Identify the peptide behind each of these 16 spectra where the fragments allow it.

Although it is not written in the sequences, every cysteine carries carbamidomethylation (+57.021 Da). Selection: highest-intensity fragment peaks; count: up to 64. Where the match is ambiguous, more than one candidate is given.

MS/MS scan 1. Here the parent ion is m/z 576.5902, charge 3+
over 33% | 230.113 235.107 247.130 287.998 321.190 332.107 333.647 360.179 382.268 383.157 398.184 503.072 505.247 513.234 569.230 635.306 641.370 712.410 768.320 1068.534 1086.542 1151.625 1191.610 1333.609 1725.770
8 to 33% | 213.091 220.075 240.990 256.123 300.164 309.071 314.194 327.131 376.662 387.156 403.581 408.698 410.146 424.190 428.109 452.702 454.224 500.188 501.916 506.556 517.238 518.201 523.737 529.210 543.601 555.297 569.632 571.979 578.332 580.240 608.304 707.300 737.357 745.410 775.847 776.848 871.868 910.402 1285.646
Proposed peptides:
#1 QTCQFPNDTTAETSK (confidence 0.60)
Peak annotations: b2-17 = 213.09, b2 = 230.11, y7-18(2+) = 360.18, b4-18 = 500.19, b4 = 518.20, y10-17(2+) = 523.74, y7 = 737.36

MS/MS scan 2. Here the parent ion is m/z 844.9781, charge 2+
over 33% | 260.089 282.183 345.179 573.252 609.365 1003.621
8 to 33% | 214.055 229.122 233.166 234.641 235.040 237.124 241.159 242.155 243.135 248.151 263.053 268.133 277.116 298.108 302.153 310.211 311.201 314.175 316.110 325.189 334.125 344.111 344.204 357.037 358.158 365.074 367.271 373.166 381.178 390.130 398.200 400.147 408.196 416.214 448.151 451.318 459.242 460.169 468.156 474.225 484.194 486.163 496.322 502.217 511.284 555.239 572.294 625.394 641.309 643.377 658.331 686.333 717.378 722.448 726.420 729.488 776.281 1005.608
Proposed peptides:
#1 SGDLEAIPAILTFLTK (confidence 0.90)
Modified residues: none
Precursor mass error: +1.2 ppm
Explained intensity: 38%
Bond coverage: 6 of 15
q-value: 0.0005
Peak annotations: b3 = 260.09, internal AIP = 282.18, internal LEA = 314.18, a5 = 474.23, b5 = 502.22, b6-18 = 555.24, b6 = 573.25, y5 = 609.37, b7 = 686.33, y6 = 722.45, y9 = 1003.62

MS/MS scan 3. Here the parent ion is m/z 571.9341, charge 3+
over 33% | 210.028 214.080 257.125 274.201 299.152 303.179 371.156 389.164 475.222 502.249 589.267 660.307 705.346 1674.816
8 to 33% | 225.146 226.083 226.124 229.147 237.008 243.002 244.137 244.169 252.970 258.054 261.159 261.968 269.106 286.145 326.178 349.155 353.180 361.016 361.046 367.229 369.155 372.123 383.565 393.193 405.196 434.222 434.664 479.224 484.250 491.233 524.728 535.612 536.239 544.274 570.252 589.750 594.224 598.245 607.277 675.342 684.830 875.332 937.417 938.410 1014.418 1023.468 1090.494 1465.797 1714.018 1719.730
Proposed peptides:
#1 SAETLFQNYANGDQR (confidence 0.99)
Modified residues: none
Precursor mass error: +2.9 ppm
Explained intensity: 29%
Bond coverage: 7 of 14
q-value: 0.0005
Peak annotations: y2 = 303.18, b4-18 = 371.16, b4 = 389.16, y4 = 475.22, b5-18 = 484.25, b5 = 502.25, y9-17(2+) = 524.73, y5 = 589.27, y6 = 660.31, y8 = 937.42

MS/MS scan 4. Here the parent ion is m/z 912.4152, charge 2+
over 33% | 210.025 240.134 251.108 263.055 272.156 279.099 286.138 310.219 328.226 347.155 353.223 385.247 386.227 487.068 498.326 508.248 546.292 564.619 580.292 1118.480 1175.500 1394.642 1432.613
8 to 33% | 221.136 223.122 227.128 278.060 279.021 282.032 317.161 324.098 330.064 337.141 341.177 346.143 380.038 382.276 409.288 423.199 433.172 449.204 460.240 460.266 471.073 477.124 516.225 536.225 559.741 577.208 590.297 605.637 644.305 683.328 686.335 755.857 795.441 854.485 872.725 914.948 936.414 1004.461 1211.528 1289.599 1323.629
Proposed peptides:
#1 YDIGSLGDDTQNSWPR (confidence 0.90)
Modified residues: none
Precursor mass error: +2.0 ppm
Explained intensity: 13%
Bond coverage: 6 of 15
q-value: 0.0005
Peak annotations: b2 = 279.10, b4 = 449.20, b5 = 536.23, y9(2+) = 559.74, y9 = 1118.48, y10 = 1175.50, y13 = 1432.61

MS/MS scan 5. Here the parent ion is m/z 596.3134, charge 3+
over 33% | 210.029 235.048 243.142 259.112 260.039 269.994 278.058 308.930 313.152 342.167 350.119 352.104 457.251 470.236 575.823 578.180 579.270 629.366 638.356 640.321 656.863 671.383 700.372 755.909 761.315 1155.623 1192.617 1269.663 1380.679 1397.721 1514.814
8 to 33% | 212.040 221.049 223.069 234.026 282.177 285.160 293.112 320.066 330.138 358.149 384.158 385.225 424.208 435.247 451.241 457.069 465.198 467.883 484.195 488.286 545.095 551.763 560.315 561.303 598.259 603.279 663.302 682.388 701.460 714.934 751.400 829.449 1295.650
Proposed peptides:
#1 (+42.01)-SFLQNFHISPGQTIR (confidence 0.90)
Modified residues: acetylation on the N-terminus
Precursor mass error: +1.2 ppm
Explained intensity: 19%
Bond coverage: 6 of 14
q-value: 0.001
Peak annotations: b2-18 = 259.11, y6 = 671.38, y13(2+) = 755.91, y14(2+) = 829.45, y10 = 1155.62, y11 = 1269.66, b12-18 = 1380.68, y12 = 1397.72

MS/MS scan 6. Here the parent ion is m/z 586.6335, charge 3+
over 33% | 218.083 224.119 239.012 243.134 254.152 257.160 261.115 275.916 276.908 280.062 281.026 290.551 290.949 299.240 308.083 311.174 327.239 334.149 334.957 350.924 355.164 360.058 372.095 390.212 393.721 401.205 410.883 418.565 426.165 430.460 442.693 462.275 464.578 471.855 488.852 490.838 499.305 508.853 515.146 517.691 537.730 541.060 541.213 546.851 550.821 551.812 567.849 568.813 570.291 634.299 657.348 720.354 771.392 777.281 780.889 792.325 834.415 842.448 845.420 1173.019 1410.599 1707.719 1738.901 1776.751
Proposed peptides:
#1 KVVTNDNAAPEQMVNK (confidence 0.90)
Modified residues: none
Precursor mass error: +0.5 ppm
Explained intensity: 13%
Bond coverage: 6 of 15
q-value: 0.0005
Peak annotations: a3 = 299.24, b3 = 327.24, b11(2+) = 570.29, b6 = 657.35, b7 = 771.39, b8 = 842.45, y7 = 845.42

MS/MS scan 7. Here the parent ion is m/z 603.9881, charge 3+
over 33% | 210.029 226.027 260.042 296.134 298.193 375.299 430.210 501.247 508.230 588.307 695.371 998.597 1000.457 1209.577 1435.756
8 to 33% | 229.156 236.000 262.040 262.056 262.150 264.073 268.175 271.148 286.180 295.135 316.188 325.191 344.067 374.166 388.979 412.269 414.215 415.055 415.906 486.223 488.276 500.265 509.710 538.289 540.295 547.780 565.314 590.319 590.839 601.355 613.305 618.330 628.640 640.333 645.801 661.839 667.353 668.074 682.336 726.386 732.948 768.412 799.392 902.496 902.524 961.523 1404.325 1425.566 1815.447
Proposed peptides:
#1 TAITTLPISNMEYLSR (confidence 0.90)
Modified residues: none
Precursor mass error: +4.5 ppm
Explained intensity: 13%
Bond coverage: 6 of 15
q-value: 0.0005
Peak annotations: y2 = 262.15, b3 = 286.18, b5 = 488.28, y4 = 538.29, b6 = 601.36, y11(2+) = 661.84, y5 = 667.35, y10 = 1209.58

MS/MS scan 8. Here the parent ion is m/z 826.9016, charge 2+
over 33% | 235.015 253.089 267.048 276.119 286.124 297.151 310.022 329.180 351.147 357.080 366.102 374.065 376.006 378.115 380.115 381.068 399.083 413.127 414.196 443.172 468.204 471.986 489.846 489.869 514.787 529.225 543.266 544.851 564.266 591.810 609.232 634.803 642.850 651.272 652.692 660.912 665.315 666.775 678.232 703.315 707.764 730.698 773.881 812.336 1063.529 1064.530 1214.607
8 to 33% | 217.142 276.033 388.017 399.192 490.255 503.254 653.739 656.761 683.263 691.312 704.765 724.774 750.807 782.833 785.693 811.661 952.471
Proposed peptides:
#1 NITSSSPSTITNESSK (confidence 0.90)
Modified residues: none
Precursor mass error: -0.9 ppm
Explained intensity: 13%
Bond coverage: 5 of 15
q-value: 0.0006
Peak annotations: b3 = 329.18, b4-17 = 399.19, b5 = 503.25, y5 = 564.27, y6 = 665.32, y10 = 1063.53

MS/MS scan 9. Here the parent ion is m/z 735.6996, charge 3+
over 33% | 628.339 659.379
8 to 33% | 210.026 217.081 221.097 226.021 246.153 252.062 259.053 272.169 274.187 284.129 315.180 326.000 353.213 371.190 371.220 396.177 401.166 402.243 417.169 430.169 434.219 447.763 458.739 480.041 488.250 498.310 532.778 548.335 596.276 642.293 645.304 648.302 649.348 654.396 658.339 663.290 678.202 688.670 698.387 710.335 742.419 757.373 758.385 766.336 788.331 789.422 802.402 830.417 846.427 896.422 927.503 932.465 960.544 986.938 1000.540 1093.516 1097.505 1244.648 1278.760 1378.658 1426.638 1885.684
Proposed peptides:
#1 CTLTLSGLSNCAWIPQEVR (confidence 0.90)
Modified residues: only the fixed ones
Precursor mass error: +2.3 ppm
Explained intensity: 15%
Bond coverage: 5 of 18
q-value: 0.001
Peak annotations: y2 = 274.19, y6(2+) = 371.22, y5 = 628.34, b8 = 846.43, y7 = 927.50

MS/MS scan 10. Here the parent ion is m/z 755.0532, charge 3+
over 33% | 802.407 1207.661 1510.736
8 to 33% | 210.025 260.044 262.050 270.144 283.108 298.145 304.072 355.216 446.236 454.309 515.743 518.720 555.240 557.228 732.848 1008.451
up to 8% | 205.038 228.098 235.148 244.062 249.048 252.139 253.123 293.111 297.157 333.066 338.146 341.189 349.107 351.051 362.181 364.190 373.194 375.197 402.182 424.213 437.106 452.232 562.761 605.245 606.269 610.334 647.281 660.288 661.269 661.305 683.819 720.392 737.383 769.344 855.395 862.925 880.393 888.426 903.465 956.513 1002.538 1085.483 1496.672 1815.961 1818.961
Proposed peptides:
#1 QGNFNNVESHSNSPALLPPLK (confidence 0.60)
#2 IEDFISFINRTKTSSM(+15.99)TTR (confidence 0.05)
More than one peptide fits the precursor and some of the fragments.
Peak annotations (first sequence): b3-17 = 283.11, y4 = 454.31, b10-18(2+) = 555.24

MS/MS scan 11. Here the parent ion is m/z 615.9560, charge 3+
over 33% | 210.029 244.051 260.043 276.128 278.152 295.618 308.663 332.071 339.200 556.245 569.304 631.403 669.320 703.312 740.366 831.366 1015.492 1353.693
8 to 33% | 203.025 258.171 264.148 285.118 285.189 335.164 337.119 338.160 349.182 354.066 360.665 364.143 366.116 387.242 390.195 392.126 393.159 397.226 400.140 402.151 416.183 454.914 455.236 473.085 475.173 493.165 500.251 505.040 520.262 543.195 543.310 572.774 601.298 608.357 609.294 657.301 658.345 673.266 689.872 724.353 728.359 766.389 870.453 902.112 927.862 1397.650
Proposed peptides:
#1 SSGCTPIQFQALYDMK (confidence 0.99)
Modified residues: only the fixed ones
Precursor mass error: +1.3 ppm
Explained intensity: 31%
Bond coverage: 8 of 15
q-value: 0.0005
Peak annotations: y2 = 278.15, y5(2+) = 335.16, internal PIQ = 339.20, b4 = 392.13, b5 = 493.17, y4 = 556.25, y5 = 669.32, b7 = 703.31, y6 = 740.37, b8 = 831.37, y8 = 1015.49, y11 = 1353.69

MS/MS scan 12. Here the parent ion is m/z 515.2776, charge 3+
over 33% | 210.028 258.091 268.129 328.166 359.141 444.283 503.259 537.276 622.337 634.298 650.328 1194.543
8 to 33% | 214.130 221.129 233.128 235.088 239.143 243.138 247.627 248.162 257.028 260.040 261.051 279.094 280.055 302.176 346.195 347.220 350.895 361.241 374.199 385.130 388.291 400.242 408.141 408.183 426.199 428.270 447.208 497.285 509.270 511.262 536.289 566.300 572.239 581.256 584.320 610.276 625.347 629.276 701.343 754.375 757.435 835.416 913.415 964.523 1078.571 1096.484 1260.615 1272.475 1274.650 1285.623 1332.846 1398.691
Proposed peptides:
#1 GRNPSLTDWEKLK (confidence 0.90)
Modified residues: none
Precursor mass error: -2.9 ppm
Explained intensity: 8%
Bond coverage: 3 of 12
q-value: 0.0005
Peak annotations: b2 = 214.13, b5-18(2+) = 247.63, y3 = 388.29, precursor-18(3+) = 509.27, b6 = 625.35, b11-17(2+) = 634.30

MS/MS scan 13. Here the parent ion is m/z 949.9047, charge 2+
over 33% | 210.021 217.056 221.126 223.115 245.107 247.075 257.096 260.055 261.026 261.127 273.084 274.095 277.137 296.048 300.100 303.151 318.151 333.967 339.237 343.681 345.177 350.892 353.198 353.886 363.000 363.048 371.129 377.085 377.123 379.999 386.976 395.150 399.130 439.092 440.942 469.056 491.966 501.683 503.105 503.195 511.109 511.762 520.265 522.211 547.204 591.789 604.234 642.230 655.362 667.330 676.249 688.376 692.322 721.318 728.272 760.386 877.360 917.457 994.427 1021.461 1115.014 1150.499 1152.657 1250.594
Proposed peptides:
#1 NFDGSEVEASGNSDVESR (confidence 0.60)
Peak annotations: b5-18 = 503.20, y6 = 692.32, y10 = 1021.46, y11 = 1150.50

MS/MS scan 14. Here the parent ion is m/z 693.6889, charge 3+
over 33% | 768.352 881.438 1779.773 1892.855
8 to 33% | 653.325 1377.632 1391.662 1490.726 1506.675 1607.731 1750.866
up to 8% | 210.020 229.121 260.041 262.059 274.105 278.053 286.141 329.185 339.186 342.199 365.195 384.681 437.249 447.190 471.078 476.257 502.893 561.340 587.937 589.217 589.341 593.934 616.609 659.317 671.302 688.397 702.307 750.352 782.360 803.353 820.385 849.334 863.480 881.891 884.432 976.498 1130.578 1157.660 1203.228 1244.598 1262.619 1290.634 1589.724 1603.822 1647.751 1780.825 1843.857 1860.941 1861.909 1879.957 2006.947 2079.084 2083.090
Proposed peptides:
#1 SLQFLVTGNGSSGFLAEHSK (confidence 0.90)
Modified residues: none
Precursor mass error: +0.8 ppm
Explained intensity: 13%
Bond coverage: 5 of 19
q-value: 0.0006
Peak annotations: y5(2+) = 286.14, b3 = 329.19, b4 = 476.26, a5 = 561.34, b5 = 589.34, b6 = 688.40, y14 = 1391.66, y15 = 1490.73, y16 = 1603.82, y17 = 1750.87, y18-18 = 1860.94, y18-17 = 1861.91

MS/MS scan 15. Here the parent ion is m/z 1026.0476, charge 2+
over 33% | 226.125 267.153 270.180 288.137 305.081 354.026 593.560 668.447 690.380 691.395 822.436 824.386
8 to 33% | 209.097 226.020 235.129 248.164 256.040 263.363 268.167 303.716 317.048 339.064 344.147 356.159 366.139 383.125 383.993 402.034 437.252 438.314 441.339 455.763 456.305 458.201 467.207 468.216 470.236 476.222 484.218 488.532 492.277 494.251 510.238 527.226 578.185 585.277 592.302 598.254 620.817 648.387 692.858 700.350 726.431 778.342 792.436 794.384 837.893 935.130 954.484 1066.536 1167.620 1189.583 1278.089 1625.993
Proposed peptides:
#1 FFLPLGSGSVQDLPTMLTK (confidence 0.60)
Peak annotations: y2 = 248.16, a2 = 267.15, y4 = 492.28, y6 = 690.38, y16(2+) = 822.44

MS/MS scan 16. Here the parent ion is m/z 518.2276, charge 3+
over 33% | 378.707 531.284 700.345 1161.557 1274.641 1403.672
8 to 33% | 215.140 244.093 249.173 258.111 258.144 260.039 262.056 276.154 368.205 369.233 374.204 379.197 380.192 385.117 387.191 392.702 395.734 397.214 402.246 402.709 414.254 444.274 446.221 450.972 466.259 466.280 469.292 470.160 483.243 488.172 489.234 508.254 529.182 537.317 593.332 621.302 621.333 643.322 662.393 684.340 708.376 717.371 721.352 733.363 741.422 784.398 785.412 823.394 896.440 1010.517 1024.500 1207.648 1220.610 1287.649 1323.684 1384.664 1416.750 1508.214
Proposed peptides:
#1 NGDNSSSSSWENIR (confidence 0.90)
Modified residues: none
Precursor mass error: +3.9 ppm
Explained intensity: 14%
Bond coverage: 6 of 13
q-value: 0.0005
Peak annotations: y3 = 402.25, y6(2+) = 402.71, y7(2+) = 446.22, b5-18 = 470.16, b5 = 488.17, y4 = 531.28, y5-17 = 700.35, y5 = 717.37

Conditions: Sampled organism(s): Saccharomyces cerevisiae. Protease: trypsin. Run on impact II. Peaks come from MaxQuant's processed lists, in which most multiply charged fragments are given as 1+.